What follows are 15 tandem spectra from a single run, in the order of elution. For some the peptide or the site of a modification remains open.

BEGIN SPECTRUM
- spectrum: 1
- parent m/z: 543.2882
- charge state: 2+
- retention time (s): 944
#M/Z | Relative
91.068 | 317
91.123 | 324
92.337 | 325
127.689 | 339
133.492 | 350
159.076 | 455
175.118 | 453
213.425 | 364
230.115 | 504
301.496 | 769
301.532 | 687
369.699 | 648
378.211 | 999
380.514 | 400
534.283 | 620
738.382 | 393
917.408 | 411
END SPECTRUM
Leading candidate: no peptide assigned

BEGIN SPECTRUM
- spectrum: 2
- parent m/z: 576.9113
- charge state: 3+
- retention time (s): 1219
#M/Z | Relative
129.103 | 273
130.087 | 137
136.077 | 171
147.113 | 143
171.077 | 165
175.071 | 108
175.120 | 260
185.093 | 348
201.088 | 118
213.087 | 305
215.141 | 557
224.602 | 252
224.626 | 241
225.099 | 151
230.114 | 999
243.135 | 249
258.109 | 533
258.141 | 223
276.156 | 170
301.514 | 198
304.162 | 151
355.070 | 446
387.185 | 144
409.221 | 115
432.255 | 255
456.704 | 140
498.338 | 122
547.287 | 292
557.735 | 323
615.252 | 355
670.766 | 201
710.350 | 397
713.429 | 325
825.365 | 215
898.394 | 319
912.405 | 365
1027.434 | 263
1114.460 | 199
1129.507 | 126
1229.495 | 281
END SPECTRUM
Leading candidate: unknown

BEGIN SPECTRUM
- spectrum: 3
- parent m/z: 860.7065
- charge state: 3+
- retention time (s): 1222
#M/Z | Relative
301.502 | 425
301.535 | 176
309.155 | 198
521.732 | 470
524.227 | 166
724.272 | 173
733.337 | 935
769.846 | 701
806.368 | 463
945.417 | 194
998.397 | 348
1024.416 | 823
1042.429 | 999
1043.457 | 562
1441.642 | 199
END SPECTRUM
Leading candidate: HRDDESSGGTPPGGSTPPDPSDDTAK
Reliability: 60%
Annotated peaks: 309.155 [PPGG internal]; 521.732 [y10++]; 524.227 [b4]; 733.337 [y7]; 769.846 [y16++]; 945.417 [y9]; 1024.416 [b10-H2O]; 1042.429 [b10]; 1441.642 [y15]

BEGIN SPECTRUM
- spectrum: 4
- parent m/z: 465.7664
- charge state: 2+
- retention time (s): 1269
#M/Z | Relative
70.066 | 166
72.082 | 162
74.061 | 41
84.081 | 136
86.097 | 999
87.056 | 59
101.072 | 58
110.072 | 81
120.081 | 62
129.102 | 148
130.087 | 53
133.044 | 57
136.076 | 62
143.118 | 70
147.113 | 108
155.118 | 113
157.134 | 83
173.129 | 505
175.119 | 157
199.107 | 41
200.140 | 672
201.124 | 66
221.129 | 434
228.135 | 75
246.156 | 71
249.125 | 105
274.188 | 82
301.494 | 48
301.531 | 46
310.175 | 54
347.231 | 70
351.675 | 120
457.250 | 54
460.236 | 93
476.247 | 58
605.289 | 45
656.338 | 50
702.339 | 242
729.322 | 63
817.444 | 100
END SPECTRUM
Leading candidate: no confident match

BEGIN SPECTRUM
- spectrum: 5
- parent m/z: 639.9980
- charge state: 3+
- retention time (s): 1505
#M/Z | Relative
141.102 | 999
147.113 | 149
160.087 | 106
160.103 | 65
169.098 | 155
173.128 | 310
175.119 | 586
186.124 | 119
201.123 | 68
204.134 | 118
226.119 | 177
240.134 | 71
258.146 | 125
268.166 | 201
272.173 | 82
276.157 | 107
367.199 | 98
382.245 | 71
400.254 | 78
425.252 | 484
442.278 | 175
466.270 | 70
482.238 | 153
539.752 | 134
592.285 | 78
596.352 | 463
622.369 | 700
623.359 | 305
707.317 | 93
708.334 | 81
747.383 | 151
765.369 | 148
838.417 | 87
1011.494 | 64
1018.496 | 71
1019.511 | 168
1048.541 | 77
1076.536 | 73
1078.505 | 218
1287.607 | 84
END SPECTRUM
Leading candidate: unknown

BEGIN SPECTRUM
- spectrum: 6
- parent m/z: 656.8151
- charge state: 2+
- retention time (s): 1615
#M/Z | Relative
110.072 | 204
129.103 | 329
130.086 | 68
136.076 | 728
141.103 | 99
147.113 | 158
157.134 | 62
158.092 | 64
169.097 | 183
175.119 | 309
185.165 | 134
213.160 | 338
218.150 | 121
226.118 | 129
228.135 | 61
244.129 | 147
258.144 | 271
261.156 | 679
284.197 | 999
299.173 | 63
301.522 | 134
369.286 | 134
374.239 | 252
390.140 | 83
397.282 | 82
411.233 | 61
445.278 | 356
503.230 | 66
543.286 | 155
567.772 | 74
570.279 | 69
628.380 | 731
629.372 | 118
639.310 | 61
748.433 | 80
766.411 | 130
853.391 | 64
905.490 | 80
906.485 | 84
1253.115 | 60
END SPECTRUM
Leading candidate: no reliable match

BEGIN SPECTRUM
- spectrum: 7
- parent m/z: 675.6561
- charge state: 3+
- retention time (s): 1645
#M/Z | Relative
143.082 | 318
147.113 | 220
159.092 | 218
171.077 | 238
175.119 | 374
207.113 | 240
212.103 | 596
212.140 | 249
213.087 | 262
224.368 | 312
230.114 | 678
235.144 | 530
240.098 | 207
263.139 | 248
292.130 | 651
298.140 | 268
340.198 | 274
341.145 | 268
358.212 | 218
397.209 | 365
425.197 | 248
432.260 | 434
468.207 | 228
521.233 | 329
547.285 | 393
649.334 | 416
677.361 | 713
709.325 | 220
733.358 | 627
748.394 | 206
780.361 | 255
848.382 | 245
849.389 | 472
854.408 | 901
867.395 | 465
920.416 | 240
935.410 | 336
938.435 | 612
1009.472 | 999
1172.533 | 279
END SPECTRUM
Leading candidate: not identified

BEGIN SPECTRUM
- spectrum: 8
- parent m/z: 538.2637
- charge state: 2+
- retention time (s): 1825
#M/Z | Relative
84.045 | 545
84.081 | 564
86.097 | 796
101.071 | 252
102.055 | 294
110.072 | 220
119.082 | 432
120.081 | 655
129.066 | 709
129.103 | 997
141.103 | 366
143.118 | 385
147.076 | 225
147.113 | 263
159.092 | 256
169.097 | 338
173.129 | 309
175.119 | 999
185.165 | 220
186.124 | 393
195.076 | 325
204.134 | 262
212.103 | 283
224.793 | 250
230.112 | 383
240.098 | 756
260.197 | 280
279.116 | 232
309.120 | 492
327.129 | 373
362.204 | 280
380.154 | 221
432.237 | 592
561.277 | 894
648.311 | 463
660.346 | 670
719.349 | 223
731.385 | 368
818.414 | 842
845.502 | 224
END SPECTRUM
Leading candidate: EQSAVEAWR
Reliability: 98%
Annotated peaks: 84.045 [E-H2O immonium]; 101.071 [Q immonium]; 102.055 [a1]; 159.092 [W immonium]; 175.119 [y1]; 230.112 [a2]; 240.098 [b2-H2O]; 327.129 [b3-H2O]; 432.237 [y3]; 561.277 [y4]; 660.346 [y5]; 731.385 [y6]; 818.414 [y7]

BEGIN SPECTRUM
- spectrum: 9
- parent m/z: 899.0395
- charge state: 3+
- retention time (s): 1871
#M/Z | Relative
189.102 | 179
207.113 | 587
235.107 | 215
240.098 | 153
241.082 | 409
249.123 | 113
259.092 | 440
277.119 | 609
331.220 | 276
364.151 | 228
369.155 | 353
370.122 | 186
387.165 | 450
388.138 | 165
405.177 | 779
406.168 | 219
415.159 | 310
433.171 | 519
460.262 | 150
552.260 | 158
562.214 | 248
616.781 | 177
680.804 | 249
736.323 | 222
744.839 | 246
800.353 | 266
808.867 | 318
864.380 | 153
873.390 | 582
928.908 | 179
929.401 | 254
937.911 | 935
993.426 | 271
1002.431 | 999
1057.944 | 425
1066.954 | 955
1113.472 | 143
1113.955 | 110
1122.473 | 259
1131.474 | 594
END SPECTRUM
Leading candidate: none found

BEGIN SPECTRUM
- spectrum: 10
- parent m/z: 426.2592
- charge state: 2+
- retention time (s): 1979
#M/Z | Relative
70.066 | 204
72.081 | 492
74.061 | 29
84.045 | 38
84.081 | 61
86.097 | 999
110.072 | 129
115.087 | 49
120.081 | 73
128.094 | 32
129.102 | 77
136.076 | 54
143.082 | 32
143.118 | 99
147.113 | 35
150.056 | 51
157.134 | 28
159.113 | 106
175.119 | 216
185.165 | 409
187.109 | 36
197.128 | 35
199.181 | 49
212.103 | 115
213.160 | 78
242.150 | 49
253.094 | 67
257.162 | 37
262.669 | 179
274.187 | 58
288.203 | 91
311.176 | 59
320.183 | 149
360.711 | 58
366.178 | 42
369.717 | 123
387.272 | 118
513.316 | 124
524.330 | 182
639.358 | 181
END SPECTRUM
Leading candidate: LGAQPPLR
Reliability: 25%
Annotated peaks: 70.066 [P immonium]; 84.045 [Q-NH3 immonium]; 86.097 [L/I immonium]; 143.118 [a2]; 175.119 [y1]; 242.150 [b3]; 288.203 [y2]; 369.717 [y7++]

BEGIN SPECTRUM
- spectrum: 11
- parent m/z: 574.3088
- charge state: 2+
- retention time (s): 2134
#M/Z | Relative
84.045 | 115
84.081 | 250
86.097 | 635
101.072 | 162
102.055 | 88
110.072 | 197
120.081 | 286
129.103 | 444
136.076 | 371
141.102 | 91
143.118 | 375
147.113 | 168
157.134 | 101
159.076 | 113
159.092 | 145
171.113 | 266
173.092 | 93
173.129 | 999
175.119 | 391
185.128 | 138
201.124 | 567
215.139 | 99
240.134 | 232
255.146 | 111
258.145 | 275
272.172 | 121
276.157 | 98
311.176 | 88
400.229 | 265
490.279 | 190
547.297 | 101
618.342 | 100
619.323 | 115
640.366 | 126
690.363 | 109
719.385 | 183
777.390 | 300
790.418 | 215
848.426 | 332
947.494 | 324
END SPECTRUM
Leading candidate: not identified
Some peaks fit a peptide that may have been co-isolated: VASVATAFPAGR (2+, m/z 573.82): 171.113 [b2]; 175.119 [y1]; 258.145 [b3]; 400.229 [y4]; 547.297 [y5]; 719.385 [y7]; 790.418 [y8]

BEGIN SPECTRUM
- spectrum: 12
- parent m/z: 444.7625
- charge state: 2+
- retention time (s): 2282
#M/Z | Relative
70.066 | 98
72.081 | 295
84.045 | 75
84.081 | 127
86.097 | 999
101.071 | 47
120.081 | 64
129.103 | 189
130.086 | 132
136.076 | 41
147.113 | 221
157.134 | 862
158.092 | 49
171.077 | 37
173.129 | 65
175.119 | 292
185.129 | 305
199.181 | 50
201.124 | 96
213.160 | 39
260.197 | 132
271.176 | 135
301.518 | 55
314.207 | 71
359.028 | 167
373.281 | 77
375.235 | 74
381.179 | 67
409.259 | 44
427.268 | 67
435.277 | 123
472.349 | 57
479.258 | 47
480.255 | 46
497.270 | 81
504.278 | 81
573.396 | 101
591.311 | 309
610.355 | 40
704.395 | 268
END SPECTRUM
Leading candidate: AILSELSR
Reliability: 90%
Taxon: Streptomyces peucetius
Annotated peaks: 84.045 [E-H2O immonium]; 86.097 [L/I immonium]; 157.134 [a2]; 158.092 [y1-NH3]; 173.129 [LS-CO internal]; 175.119 [y1]; 185.129 [b2]; 201.124 [LS internal]; 314.207 [ILS internal]; 375.235 [y3]; 504.278 [y4]; 591.311 [y5]; 704.395 [y6]

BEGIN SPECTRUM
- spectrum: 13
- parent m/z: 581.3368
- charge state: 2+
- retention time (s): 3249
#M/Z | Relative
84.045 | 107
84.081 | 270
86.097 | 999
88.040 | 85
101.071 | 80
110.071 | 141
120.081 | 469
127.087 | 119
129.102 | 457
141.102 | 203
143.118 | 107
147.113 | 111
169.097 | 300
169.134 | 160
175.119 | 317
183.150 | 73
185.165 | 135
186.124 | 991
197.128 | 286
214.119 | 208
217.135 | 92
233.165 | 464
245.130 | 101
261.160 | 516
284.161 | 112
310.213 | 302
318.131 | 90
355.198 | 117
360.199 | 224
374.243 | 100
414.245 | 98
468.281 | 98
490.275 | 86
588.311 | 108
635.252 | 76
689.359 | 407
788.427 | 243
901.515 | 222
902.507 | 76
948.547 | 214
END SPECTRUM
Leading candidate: LFLVTLDGQR
Reliability: 95%
Annotated peaks: 84.045 [Q-NH3 immonium]; 86.097 [L/I immonium]; 88.040 [D immonium]; 101.071 [Q immonium]; 120.081 [F immonium]; 175.119 [y1]; 233.165 [a2]; 261.160 [b2]; 360.199 [y3]; 374.243 [b3]; 588.311 [y5]; 689.359 [y6]; 788.427 [y7]; 901.515 [y8]

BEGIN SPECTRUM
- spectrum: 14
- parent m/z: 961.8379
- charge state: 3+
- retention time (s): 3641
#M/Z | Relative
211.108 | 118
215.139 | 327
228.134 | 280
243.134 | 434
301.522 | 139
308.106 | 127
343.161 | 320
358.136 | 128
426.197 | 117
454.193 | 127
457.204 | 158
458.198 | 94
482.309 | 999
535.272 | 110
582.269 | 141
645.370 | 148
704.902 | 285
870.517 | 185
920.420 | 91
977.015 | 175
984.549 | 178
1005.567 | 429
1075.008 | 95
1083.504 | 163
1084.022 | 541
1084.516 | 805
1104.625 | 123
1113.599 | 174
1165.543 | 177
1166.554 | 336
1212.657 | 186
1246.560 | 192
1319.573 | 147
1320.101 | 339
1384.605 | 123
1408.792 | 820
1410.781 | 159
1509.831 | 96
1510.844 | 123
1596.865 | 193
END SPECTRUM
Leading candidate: VQNDLFDVGADLSTPVVENPKYPPLR
Reliability: 90%
Annotated peaks: 211.108 [b2-NH3]; 228.134 [b2]; 343.161 [NDL internal]; 358.136 [QND internal]; 457.204 [b4]; 482.309 [y4]; 645.370 [y5]; 704.902 [y12++]; 870.517 [y7]; 977.015 [y18++]; 984.549 [y8]; 1113.599 [y9]; 1212.657 [y10]; 1408.792 [y12]; 1509.831 [y13]; 1510.844 [y13 M+1]; 1596.865 [y14]

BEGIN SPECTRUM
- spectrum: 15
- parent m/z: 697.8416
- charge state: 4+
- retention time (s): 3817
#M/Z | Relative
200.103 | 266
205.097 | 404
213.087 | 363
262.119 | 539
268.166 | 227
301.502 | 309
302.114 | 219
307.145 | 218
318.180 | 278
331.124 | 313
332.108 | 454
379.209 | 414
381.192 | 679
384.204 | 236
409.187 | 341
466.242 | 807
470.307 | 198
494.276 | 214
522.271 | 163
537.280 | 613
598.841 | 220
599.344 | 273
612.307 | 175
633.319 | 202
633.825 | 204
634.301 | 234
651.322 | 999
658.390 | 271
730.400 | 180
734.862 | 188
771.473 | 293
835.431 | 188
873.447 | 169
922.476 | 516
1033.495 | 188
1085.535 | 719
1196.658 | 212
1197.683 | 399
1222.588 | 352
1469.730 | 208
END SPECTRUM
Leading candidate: not identified

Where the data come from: organism=Streptomyces peucetius subsp. caesius. The proteins underwent trypsin digestion. Fragmentation was carried out by HCD, with Q Exactive HF as the instrument.